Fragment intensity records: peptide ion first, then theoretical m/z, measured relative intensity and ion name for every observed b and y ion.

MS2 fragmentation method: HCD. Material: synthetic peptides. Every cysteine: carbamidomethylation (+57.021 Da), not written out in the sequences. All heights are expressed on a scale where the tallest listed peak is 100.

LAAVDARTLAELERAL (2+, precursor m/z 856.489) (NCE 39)
132.102/7 (y1)
185.128/61 (b2)
203.139/8 (y2)
256.166/45 (b3)
355.234/3 (b4)
359.240/22 (y3)
456.269/2 (b9(2+))
470.261/5 (b5)
488.283/9 (y4)
556.309/4 (b11(2+))
586.343/3 (y10(2+))
601.367/19 (y5)
612.851/3 (b12(2+))
621.862/100 (y11(2+))
679.375/4 (y12(2+))
697.399/6 (b7)
728.910/2 (y13(2+))
730.409/7 (y6)
755.423/20 (b14(2+))
764.428/15 (y14(2+))
790.941/3 (b15(2+))
798.447/4 (b8)
799.947/49 (y15(2+))
801.446/17 (y7)
911.531/3 (b9)
914.531/10 (y8)
982.568/5 (b10)
1015.578/18 (y9)
1111.611/23 (b11)
1224.695/6 (b12)
1242.716/2 (y11)
1353.737/6 (b13)

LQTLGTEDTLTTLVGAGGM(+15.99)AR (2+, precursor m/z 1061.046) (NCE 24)
175.119/4 (y1)
242.150/19 (b2)
246.156/2 (y2)
343.198/21 (b3)
393.191/2 (y3)
450.213/6 (y4)
456.282/7 (b4)
507.234/32 (y5)
513.303/3 (b5)
578.271/12 (y6)
614.351/5 (b6)
635.293/100 (y7)
734.361/43 (y8)
743.393/6 (b7)
833.409/2 (y17(2+))
847.445/26 (y9)
858.420/7 (b8)
889.951/10 (y18(2+))
940.475/25 (y19(2+))
948.493/29 (y10)
959.468/6 (b9)
1004.504/3 (y20(2+))
1049.541/48 (y11)
1072.552/9 (b10)
1162.625/18 (y12)
1173.600/6 (b11)
1263.673/17 (y13)
1274.647/4 (b12)
1378.699/24 (y14)
1387.731/4 (b13)
1486.800/11 (b14)
1507.742/18 (y15)
1543.821/2 (b15)
1608.790/13 (y16)
1614.859/4 (b16)
1665.811/38 (y17)
1778.895/8 (y18)
1879.943/10 (y19)

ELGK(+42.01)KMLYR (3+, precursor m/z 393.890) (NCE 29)
175.119/21 (y1)
243.134/2 (b2)
291.657/2 (y4(2+))
338.182/63 (y2)
355.705/16 (y5(2+))
440.757/22 (y6(2+))
451.266/60 (y3)
469.268/100 (y7(2+))
525.810/10 (y8(2+))
582.307/62 (y4)
710.402/53 (y5)

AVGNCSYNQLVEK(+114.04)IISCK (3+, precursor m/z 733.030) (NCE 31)
147.113/12 (y1)
171.113/54 (b2)
228.134/15 (b3)
307.143/28 (y2)
342.177/11 (b4)
394.175/100 (y3)
431.744/11 (y6(2+))
496.266/11 (y7(2+))
502.208/8 (b5)
507.260/56 (y4)
545.800/14 (y8(2+))
589.240/3 (b6)
602.342/9 (y9(2+))
620.344/40 (y5)
723.393/12 (y11(2+))
804.924/13 (y12(2+))
848.440/22 (y13(2+))
862.482/28 (y6)
928.456/23 (y14(2+))
985.477/8 (y15(2+))
991.524/78 (y7)
994.405/14 (b9)
1013.988/47 (y16(2+))
1090.593/63 (y8)
1107.489/6 (b10)
1203.677/22 (y9)
1331.735/8 (y10)
1445.778/10 (y11)

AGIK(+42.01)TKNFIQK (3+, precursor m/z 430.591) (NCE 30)
129.066/21 (b2)
147.113/55 (y1)
242.150/14 (b3)
275.171/23 (y2)
388.255/11 (y3)
412.255/3 (b4)
439.758/16 (y7(2+))
524.811/100 (y8(2+))
535.324/12 (y4)
581.353/35 (y9(2+))
609.864/90 (y10(2+))
649.367/26 (y5)
755.441/3 (b7)
777.462/12 (y6)
878.509/27 (y7)
1048.615/13 (y8)

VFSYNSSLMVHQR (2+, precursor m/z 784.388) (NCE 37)
175.119/60 (y1)
247.144/100 (b2)
303.178/48 (y2)
334.176/29 (b3)
440.236/69 (y3)
539.305/62 (y4)
670.345/78 (y5)
783.429/54 (y6)
870.461/80 (y7)
957.493/98 (y8)
1071.536/100 (y9)
1234.600/49 (y10)
1321.632/88 (y11)

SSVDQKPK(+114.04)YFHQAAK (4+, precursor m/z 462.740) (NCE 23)
147.113/2 (y1)
175.071/22 (b2)
274.140/1 (b3)
389.167/4 (b4)
401.880/2 (y9(3+))
417.246/2 (y4)
444.579/2 (y10(3+))
487.265/17 (y11(3+))
525.607/62 (y12(3+))
554.305/2 (y5)
558.630/100 (y13(3+))
587.641/24 (y14(3+))
602.317/12 (y9(2+))
666.365/4 (y10(2+))
730.394/3 (y11(2+))
787.907/9 (y12(2+))

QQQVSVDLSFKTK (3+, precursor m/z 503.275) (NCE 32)
147.113/22 (y1)
248.160/22 (y2)
257.124/16 (b2)
305.682/8 (y5(2+))
362.224/14 (y6(2+))
376.255/21 (y3)
385.183/14 (b3)
419.737/15 (y7(2+))
469.271/14 (y8(2+))
484.251/17 (b4)
512.787/45 (y9(2+))
523.324/37 (y4)
562.322/14 (y10(2+))
571.283/14 (b5)
610.356/100 (y5)
626.351/3 (y11(2+))
681.357/4 (b12(2+))
723.440/43 (y6)
785.379/8 (b7)
838.467/80 (y7)
937.535/10 (y8)
1024.567/17 (y9)

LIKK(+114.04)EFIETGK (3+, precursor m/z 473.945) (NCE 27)
147.113/5 (y1)
204.134/8 (y2)
227.175/11 (b2)
274.158/5 (y5(2+))
299.208/3 (b4(2+))
305.182/17 (y3)
363.729/3 (b5(2+))
434.225/30 (y4)
437.263/4 (b6(2+))
533.282/6 (y8(2+))
547.309/25 (y5)
558.327/2 (b8(2+))
597.330/100 (y9(2+))
653.872/66 (y10(2+))
694.377/19 (y6)
726.451/4 (b5)
823.420/6 (y7)
873.519/7 (b6)
1065.557/6 (y8)

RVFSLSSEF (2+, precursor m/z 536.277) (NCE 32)
166.086/81 (y1)
256.177/2 (b2)
295.129/4 (y2)
302.184/2 (b5(2+))
345.700/3 (b6(2+))
382.161/1 (y3)
403.245/7 (b3)
469.193/1 (y4)
490.277/25 (b4)
603.361/38 (b5)
690.393/41 (b6)
777.425/47 (b7)
906.468/100 (b8)

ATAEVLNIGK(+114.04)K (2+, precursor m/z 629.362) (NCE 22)
147.113/21 (y1)
173.092/21 (b2)
373.172/37 (b4)
446.272/51 (y3)
472.240/36 (b5)
507.801/11 (y8(2+))
543.319/55 (y9(2+))
559.356/19 (y4)
585.324/19 (b6)
593.843/13 (y10(2+))
673.399/80 (y5)
786.483/100 (y6)
812.451/14 (b8)
885.552/59 (y7)
1014.594/37 (y8)
1085.631/24 (y9)
1111.611/10 (b10)

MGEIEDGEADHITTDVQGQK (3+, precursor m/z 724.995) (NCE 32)
147.113/41 (y1)
189.069/59 (b2)
275.171/9 (y2)
318.112/100 (b3)
332.193/33 (y3)
431.196/10 (b4)
460.251/15 (y4)
559.320/30 (y5)
563.796/12 (y10(2+))
621.310/10 (y11(2+))
656.828/14 (y12(2+))
674.347/21 (y6)
749.860/57 (y14(2+))
775.394/10 (y7)
807.374/57 (y15(2+))
871.895/68 (y16(2+))
876.442/68 (y8)
928.437/46 (y17(2+))
989.526/40 (y9)
992.958/10 (y18(2+))
1021.469/51 (y19(2+))
1126.585/19 (y10)
1241.612/13 (y11)

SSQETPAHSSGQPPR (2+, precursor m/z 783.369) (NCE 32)
175.071/3 (b2)
175.119/4 (y1)
303.130/4 (b3)
369.224/23 (y3)
432.173/14 (b4)
433.217/13 (y8(2+))
468.736/2 (y9(2+))
517.262/36 (y10(2+))
533.220/10 (b5)
554.305/4 (y5)
567.786/15 (y11(2+))
632.307/3 (y12(2+))
641.337/10 (y6)
696.337/7 (y13(2+))
701.310/4 (b7)
728.369/29 (y7)
739.853/6 (y14(2+))
838.369/6 (b8)
865.427/19 (y8)
925.401/3 (b9)
936.465/8 (y9)
1033.517/100 (y10)
1134.565/14 (y11)
1197.513/12 (b12)
1263.608/10 (y12)